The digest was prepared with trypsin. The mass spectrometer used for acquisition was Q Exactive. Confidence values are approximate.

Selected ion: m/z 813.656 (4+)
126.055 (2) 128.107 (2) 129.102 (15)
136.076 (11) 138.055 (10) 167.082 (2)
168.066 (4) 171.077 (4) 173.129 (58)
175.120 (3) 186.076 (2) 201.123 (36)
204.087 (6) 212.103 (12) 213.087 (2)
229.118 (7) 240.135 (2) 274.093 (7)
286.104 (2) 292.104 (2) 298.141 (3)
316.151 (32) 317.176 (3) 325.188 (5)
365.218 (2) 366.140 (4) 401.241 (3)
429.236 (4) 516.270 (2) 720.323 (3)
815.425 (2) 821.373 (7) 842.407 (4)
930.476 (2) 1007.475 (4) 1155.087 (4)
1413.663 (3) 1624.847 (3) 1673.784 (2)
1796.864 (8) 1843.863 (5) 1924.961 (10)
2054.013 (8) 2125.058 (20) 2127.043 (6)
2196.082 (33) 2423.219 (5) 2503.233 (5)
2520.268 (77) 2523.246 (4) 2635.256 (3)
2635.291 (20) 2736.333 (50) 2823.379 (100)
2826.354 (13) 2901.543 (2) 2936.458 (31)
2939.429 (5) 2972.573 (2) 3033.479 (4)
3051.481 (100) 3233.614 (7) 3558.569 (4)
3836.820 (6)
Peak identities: 175.120 is y1 +R; 720.323 is y6; 821.373 is y7 +T; 1007.475 is y9 +SV; 1796.864 is y15; 1924.961 is y16 +K; 2054.013 is y17 +E; 2125.058 is y18 +A; 2196.082 is y19 +A; 1155.087 is y20²⁺ +L; 2423.219 is y21 +N; 2520.268 is y22 +P; 2635.291 is y23 +D; 2736.333 is y24 +T; 2823.379 is y25 +S; 2936.458 is y26 +L; 3051.481 is y27 +D; 201.123 is b2 +SL; 316.151 is b3 +D; 429.236 is b4 +L; 516.270 is b5 +S; 2503.233 is y22-NH3; 3033.479 is y27-H2O; 298.141 is b3-H2O; 173.129 is a2; 401.241 is a4; 212.103 is internal PN; 213.087 is internal DP; 229.118 is internal LD; 325.188 is internal PNL
Leading candidate: SLDLSTDPNLAAEKINRFMQSVTGWNMGR
Confidence: confident, 99%
Other contenders: none found
PTMs: none | Monoisotopic mass: 3250.5863 Da | Bonds covered: 17 of 28 | Observed mass: 3250.595 Da | Stretches of unproven order: S1-L2, I15-Q20, S21-V22, G24-G28